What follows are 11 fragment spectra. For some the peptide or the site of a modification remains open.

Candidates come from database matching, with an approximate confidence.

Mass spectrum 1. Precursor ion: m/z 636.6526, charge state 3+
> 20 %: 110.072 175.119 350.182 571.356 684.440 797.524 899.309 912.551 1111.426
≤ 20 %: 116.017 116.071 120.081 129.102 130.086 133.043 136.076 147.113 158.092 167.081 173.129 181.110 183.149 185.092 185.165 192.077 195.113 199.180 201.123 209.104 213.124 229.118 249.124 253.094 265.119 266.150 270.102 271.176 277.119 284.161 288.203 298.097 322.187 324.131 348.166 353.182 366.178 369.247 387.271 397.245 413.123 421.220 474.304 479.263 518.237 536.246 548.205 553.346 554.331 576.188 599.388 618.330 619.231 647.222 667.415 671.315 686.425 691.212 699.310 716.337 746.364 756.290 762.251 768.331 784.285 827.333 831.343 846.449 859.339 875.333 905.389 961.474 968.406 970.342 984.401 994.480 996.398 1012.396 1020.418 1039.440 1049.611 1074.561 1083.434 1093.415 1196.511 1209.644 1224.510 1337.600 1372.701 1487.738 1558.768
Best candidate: (fo)-IAHADYC(cam)HDLLPSVIR
Confidence: 0.90
Other contenders: nothing close
Assigned peaks: Imm-H at 110.072, Imm-C(cam) at 133.043, Imm-Y at 136.076, y1-17 at 158.092, internal PS-18 at 167.081, y1 at 175.119, internal AH-28 at 181.110, internal PS at 185.092, b2-18 at 195.113, internal DL-28 at 201.123, internal AH at 209.104, b2 at 213.124, internal DL at 229.118, internal HD at 253.094, internal PSV-18 at 266.150, internal C(cam)H-28 at 270.102, y2-17 at 271.176, internal PSV at 284.161, y2 at 288.203, internal C(cam)H at 298.097, a3 at 322.187, internal HAD at 324.131, b3 at 350.182, internal HDL at 366.178, y3 at 387.271, internal LPSV at 397.245, internal C(cam)HD at 413.123, b4 at 421.220, y4 at 474.304, internal HDLL at 479.263, b5-18 at 518.237, b5 at 536.246, y5-18 at 553.346, y5-17 at 554.331, y5 at 571.356, internal DYC(cam)H at 576.188, y6-17 at 667.415, a6 at 671.315, y6 at 684.440, b6 at 699.310, y7 at 797.524, a7 at 831.343, b7 at 859.339, y8 at 912.551, a8 at 968.406, b8 at 996.398, y9 at 1049.611, a9 at 1083.434, b9-18 at 1093.415, b9 at 1111.426, a10 at 1196.511, y10 at 1209.644, b10 at 1224.510, b11 at 1337.600, y11 at 1372.701, y12 at 1487.738, y13 at 1558.768

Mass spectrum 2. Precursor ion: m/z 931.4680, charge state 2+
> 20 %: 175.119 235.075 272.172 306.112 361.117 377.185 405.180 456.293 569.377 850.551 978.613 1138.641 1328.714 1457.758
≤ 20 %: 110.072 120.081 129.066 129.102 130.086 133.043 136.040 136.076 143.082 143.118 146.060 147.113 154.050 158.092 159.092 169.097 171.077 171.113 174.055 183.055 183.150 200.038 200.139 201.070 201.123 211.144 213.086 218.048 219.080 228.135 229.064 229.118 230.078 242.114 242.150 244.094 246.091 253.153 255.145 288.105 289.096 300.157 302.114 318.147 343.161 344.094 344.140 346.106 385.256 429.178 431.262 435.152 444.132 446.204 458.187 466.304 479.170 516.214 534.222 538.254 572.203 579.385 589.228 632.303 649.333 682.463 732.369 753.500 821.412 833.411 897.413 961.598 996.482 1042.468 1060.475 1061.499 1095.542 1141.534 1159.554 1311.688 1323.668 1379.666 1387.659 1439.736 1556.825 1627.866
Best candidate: SM(ox)AVEW(kyn)C(cam)QPALLALPR
Confidence: 0.90
Other contenders: nothing close
Assigned peaks: Imm-C(cam) at 133.043, internal AV-28 at 143.118, y1-17 at 158.092, Imm-W at 159.092, internal PA at 169.097, b2-64 at 171.077, internal AV at 171.113, y1 at 175.119, internal LP-28 at 183.150, internal VE-28 at 201.123, internal LP at 211.144, internal M(ox)A at 219.080, internal VE at 229.118, b2 at 235.075, b3-64 at 242.114, y2-17 at 255.145, y2 at 272.172, b3-18 at 288.105, internal C(cam)Q at 289.096, internal AVE at 300.157, b3 at 306.112, internal M(ox)AV at 318.147, a4 at 377.185, y3 at 385.256, b4 at 405.180, y4 at 456.293, internal PALLA at 466.304, internal W(kyn)C(cam)Q at 479.170, b5-18 at 516.214, b5 at 534.222, y5 at 569.377, internal PALLAL at 579.385, y6 at 682.463, y7 at 753.500, y8 at 850.551, y9 at 978.613, y10 at 1138.641, y11-17 at 1311.688, y11 at 1328.714, y12-18 at 1439.736, y12 at 1457.758, y13 at 1556.825, y14 at 1627.866

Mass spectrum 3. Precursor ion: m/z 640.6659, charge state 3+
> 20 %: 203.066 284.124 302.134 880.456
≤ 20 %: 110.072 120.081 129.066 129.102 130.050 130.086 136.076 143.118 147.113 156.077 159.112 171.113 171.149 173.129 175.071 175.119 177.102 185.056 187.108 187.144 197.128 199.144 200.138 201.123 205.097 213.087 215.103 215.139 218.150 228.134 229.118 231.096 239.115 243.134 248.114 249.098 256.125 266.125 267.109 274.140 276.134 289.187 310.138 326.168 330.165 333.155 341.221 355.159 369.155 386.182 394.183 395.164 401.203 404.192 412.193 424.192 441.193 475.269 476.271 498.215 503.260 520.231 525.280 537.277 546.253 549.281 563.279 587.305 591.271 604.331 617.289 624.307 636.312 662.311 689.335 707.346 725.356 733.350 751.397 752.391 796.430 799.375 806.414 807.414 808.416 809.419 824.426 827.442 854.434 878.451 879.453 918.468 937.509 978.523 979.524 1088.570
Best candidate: NTAHLSTVLETLDIQQH
Confidence: 0.99
Other contenders: nothing close
Assigned peaks: Imm-H at 110.072, y1 at 156.077, y2-18 at 266.125, y2-17 at 267.109, y3-18 at 394.183, y3-17 at 395.164, y3 at 412.193, b4 at 424.192, y4 at 525.280, b5 at 537.277, b6 at 624.307, b7-18 at 707.346, b7 at 725.356, a8 at 796.430, b8-18 at 806.414, y14-18^2+ at 808.416, b8 at 824.426, y7 at 854.434, b9 at 937.509

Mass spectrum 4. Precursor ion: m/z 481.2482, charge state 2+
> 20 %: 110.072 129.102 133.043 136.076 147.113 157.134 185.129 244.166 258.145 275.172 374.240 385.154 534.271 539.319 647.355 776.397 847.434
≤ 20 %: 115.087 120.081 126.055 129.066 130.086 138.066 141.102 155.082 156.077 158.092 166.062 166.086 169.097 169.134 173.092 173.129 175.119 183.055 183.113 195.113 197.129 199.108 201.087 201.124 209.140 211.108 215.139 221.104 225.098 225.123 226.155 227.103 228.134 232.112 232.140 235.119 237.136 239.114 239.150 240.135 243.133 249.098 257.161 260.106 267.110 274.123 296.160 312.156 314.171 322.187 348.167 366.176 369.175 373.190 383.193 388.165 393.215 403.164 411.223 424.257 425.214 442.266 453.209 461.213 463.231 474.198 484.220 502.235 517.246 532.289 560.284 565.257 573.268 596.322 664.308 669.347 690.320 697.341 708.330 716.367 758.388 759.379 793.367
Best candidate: HEVPPHVF
Confidence: 0.55
Other contenders: nothing close
Assigned peaks: Imm-H at 110.072, Imm-F at 120.081, y1 at 166.086, a2 at 239.114, b2-18 at 249.098, b2 at 267.110, b3-18 at 348.167, b3 at 366.176, b4 at 463.231, a5 at 532.289, b5 at 560.284, y5 at 596.322, a6 at 669.347, b6 at 697.341

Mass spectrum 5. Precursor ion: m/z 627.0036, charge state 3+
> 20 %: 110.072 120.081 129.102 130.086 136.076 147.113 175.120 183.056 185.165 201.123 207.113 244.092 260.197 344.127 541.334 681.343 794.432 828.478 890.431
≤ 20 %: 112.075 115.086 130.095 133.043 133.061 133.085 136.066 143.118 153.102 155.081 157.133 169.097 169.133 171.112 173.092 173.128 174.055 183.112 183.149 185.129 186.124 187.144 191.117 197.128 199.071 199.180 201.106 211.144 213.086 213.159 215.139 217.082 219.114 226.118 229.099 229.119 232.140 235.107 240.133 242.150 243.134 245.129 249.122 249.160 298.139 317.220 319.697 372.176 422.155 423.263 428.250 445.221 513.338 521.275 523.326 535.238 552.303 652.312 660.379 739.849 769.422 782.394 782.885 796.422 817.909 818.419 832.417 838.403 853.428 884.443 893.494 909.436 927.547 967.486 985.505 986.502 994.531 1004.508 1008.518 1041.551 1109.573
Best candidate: KEGLLPMDTVIEEYLK via the M+1 peak
Confidence: 0.99
Other contenders: nothing close
Assigned peaks: y1-18 at 129.102, y1-17 at 130.086, Imm-Y at 136.076, y1 at 147.113, b2-18 at 240.133, y2 at 260.197, b3-17 at 298.139, b6^2+ at 319.697, internal PMD at 344.127, internal IEE at 372.176, internal EEY at 422.155, y3 at 423.263, b4 at 428.250, a5 at 513.338, b5-18 at 523.326, internal IEEY at 535.238, b5 at 541.334, y4 at 552.303, y5 at 681.343, b7 at 769.422, y6 at 794.432, b8 at 884.443, y7 at 893.494, b9-18 at 967.486, b9 at 985.505, b9 13C at 986.502, y8 at 994.531, y9 at 1109.573

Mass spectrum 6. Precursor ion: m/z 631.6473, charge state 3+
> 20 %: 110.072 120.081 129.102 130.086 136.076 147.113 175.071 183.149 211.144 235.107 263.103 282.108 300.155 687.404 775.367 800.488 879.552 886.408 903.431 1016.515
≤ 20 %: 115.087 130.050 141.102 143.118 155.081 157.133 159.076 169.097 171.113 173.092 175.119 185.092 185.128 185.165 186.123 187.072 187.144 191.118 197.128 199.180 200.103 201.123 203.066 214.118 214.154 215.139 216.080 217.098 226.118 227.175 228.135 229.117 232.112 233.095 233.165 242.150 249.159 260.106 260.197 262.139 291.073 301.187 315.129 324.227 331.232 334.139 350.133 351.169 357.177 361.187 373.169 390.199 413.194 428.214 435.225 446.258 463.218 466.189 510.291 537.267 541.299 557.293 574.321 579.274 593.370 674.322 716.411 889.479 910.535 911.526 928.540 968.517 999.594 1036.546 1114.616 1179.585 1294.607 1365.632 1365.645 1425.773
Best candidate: DSPLLADYIQTHFQDK via the M+2 peak
Confidence: 0.99
Other contenders: nothing close
Assigned peaks: Imm-H at 110.072, Imm-F at 120.081, y1-18 at 129.102, y1-17 at 130.086, Imm-Y at 136.076, y1 at 147.113, a2 at 175.071, b2 at 203.066, y2 at 262.139, b3-18 at 282.108, internal LAD at 300.155, internal PLL at 324.227, internal ADY at 350.133, y3-17 at 373.169, y3 at 390.199, internal HFQ at 413.194, internal LADY at 463.218, internal PLLAD at 510.291, y4 at 537.267, y5 at 674.322, y6 at 775.367, y7-17 at 886.408, y7 at 903.431, y8 at 1016.515, y9 at 1179.585, y10 at 1294.607, y11 at 1365.645

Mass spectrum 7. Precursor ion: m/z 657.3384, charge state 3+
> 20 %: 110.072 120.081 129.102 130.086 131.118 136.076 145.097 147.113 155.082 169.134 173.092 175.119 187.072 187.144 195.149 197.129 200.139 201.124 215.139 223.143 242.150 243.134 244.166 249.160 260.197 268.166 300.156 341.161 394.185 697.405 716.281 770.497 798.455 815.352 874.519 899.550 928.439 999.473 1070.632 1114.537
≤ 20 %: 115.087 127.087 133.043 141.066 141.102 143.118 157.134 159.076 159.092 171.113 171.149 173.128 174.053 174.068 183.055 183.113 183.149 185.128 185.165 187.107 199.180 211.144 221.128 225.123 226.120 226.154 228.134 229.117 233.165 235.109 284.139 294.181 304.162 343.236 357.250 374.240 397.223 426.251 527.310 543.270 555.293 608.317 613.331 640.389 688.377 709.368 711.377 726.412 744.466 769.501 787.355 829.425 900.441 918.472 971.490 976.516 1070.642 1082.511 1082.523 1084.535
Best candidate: ADEERDVLATATGPWLPK via the M+1 peak
Confidence: 0.99
Other contenders: nothing close
Assigned peaks: y1-18 at 129.102, y1-17 at 130.086, y1 at 147.113, a2 at 159.076, Imm-W at 159.092, b2 at 187.072, y2-18 at 226.154, y2 at 244.166, internal GPW at 341.161, y3 at 357.250, internal PWL at 397.223, y5 at 640.389, y6 at 697.405, b6 at 716.281, a7 at 787.355, y7 at 798.455, b7 at 815.352, a8 at 900.441, b8 at 928.439, b9 at 999.473, b10-18 at 1082.511

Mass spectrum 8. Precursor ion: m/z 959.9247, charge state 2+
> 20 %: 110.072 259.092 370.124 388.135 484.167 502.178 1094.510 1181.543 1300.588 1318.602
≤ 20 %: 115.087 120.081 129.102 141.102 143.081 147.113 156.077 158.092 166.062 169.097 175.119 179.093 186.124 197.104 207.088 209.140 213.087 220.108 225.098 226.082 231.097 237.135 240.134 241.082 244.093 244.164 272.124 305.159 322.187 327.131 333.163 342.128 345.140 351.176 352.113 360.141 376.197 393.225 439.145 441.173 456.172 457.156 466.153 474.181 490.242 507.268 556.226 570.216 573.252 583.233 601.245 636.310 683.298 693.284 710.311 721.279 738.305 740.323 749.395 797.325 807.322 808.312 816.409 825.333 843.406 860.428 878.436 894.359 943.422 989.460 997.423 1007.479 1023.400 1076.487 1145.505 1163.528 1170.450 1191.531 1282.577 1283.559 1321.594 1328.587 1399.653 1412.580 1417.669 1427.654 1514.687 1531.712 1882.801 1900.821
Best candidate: (fo)-ETENVHSSEEIENAFR
Confidence: 0.90
Other contenders: nothing close
Assigned peaks: Imm-H at 110.072, Imm-F at 120.081, y1-17 at 158.092, y1 at 175.119, internal HS-28 at 197.104, internal HS-18 at 207.088, internal VH-28 at 209.140, internal HS at 225.098, internal EN-18 at 226.082, a2 at 231.097, internal VH at 237.135, b2-18 at 241.082, internal EN at 244.093, b2 at 259.092, y2-17 at 305.159, y2 at 322.187, internal TEN-18 at 327.131, internal TEN at 345.140, internal NVH at 351.176, a3 at 360.141, b3-18 at 370.124, y3-17 at 376.197, b3 at 388.135, y3 at 393.225, internal HSSE at 441.173, a4 at 474.181, b4-18 at 484.167, y4-17 at 490.242, b4 at 502.178, y4 at 507.268, a5 at 573.252, b5-18 at 583.233, b5 at 601.245, y5 at 636.310, a6 at 710.311, b6-17 at 721.279, b6 at 738.305, y6 at 749.395, b7-18 at 807.322, b7-17 at 808.312, b7 at 825.333, y7-18 at 860.428, y7 at 878.436, b8-18 at 894.359, y8-18 at 989.460, y8 at 1007.479, b9-18 at 1023.400, y9 at 1094.510, y10-18 at 1163.528, b10 at 1170.450, y10 at 1181.543, y11-18 at 1300.588, y11 at 1318.602, y12-18 at 1399.653, b12 at 1412.580, y12 at 1417.669, y13-17 at 1514.687, y13 at 1531.712

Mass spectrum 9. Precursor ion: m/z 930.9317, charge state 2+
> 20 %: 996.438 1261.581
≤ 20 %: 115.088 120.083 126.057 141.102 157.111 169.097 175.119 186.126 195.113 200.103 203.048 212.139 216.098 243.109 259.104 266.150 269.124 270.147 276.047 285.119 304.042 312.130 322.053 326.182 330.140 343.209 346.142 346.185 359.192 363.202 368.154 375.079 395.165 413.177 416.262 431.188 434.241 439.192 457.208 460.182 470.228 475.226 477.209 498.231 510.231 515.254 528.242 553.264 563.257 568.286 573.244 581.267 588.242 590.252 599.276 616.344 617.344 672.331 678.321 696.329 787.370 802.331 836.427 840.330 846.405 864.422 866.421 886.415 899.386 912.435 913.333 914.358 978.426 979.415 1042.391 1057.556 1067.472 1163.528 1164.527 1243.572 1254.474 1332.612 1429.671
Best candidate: SGGGATPAPPAPPPDDEGGGR via the M+1 peak
Confidence: 0.99
Other contenders: nothing close
Assigned peaks: internal PA-28 at 141.102, internal PA at 169.097, y1 at 175.119, internal PP at 195.113, internal GGGA at 243.109, b4 at 259.104, internal PAP at 266.150, internal ATP at 270.147, b5-18 at 312.130, b5 at 330.140, y4 at 346.185, internal PAPP at 363.202, b6-18 at 413.177, b6 at 431.188, internal PAPPA at 434.241, y5 at 475.226, b7-18 at 510.231, b7 at 528.242, b8-18 at 581.267, y6 at 590.252, b8 at 599.276, b9-18 at 678.321, b9 at 696.329, y8 at 802.331, a11 at 836.427, b11-18 at 846.405, b11 at 864.422, y9 at 899.386, y10-18 at 978.426, y10-17 at 979.415, y10 at 996.438, y11 at 1067.472, y12 at 1164.527, y13-18 at 1243.572, y13 at 1261.581, y14 at 1332.612, y15 at 1429.671

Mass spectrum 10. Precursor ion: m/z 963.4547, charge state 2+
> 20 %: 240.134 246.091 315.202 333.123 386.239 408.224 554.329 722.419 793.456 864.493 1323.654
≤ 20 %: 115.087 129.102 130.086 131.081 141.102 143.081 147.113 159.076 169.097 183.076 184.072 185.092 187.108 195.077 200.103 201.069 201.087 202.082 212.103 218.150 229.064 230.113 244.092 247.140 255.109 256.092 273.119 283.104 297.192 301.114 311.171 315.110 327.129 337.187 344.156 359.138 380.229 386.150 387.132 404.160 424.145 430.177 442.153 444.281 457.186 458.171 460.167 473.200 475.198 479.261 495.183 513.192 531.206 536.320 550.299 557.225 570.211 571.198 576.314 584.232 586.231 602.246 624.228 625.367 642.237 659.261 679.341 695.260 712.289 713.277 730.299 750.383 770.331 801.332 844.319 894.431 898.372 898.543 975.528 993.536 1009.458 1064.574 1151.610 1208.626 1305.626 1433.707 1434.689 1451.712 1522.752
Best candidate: MNSAAQN(deam)GSAEAAPAPAAPAK
Confidence: 0.99
Other contenders: nothing close
Assigned peaks: internal AA-28 at 115.087, y1-18 at 129.102, y1-17 at 130.086, internal SA-28 at 131.081, internal AP-28 at 141.102, internal AA at 143.081, y1 at 147.113, internal SA at 159.076, internal AP at 169.097, internal AE-18 at 183.076, internal NS-18 at 184.072, internal AQ at 200.103, internal AE at 201.087, internal NS at 202.082, internal SAA-18 at 212.103, y2 at 218.150, b2-17 at 229.064, internal SAA at 230.113, internal AAP at 240.134, internal QN(deam) at 244.092, b2 at 246.091, internal NSA-18 at 255.109, internal NSA at 273.119, y3-18 at 297.192, internal QN(deam)G at 301.114, internal AAPA at 311.171, b3-18 at 315.110, y3 at 315.202, b3 at 333.123, internal APAP at 337.187, internal NSAA at 344.156, b4-18 at 386.150, y4 at 386.239, b4-17 at 387.132, b4 at 404.160, internal PAPAA at 408.224, b5-18 at 457.186, b5-17 at 458.171, b5 at 475.198, y6 at 554.329, b6-17 at 586.231, y7 at 625.367, y8 at 722.419, y9 at 793.456, b9-18 at 844.319, y10 at 864.493, y11-18 at 975.528, y11 at 993.536, y12 at 1064.574, y13 at 1151.610, y14 at 1208.626, y15 at 1323.654, y16-18 at 1433.707, y16-17 at 1434.689, y16 at 1451.712, y17 at 1522.752

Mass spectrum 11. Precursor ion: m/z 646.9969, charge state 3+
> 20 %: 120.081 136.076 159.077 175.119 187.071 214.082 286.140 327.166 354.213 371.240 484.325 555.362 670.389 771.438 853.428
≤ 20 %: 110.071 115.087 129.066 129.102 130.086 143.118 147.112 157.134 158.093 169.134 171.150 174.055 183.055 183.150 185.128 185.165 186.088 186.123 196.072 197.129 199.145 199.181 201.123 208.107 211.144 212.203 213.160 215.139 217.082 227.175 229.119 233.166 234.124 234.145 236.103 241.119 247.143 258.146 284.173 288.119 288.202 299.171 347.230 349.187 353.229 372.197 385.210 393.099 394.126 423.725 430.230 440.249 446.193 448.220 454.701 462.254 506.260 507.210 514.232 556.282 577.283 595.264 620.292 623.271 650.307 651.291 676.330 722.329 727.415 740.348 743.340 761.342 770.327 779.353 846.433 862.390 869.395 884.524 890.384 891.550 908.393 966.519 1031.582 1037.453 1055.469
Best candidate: DAVVIEQEFLTDALPVR + an aluminium ion in place of three protons (+23.958 Da) (site open)
Confidence: 0.90
Other contenders: nothing close
Assigned peaks: Imm-F at 120.081, internal AL-28 at 157.134, y1-17 at 158.093, a2 at 159.077, internal PV-28 at 169.134, internal VV-28 at 171.150, y1 at 175.119, internal LP-28 at 183.150, internal AL at 185.128, internal VI-28 at 185.165, y3^2+ at 186.123, b2 at 187.071, internal PV at 197.129, internal VV at 199.145, internal LP at 211.144, internal VI at 213.160, internal LT at 215.139, internal TD at 217.082, a3 at 258.146, b3 at 286.140, internal TDA at 288.119, y3-18 at 353.229, y3-17 at 354.213, y3 at 371.240, b4 at 385.210, y4 at 484.325, y5 at 555.362, b6 at 651.291, y6 at 670.389, b7-18 at 761.342, y7 at 771.438, b7 at 779.353, y8 at 884.524, b8-18 at 890.384, b8 at 908.393, y9 at 1031.582, b9-18 at 1037.453, b9 at 1055.469

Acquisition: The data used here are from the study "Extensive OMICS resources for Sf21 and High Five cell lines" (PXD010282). Species listed for the study: Spodoptera frugiperda and Trichoplusia ni. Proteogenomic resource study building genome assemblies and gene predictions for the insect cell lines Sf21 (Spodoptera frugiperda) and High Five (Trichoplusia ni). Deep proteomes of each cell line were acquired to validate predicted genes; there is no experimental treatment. Proteins were cut into peptides with trypsin. Fragments with a clear isotope pattern were recalculated as singly charged ions.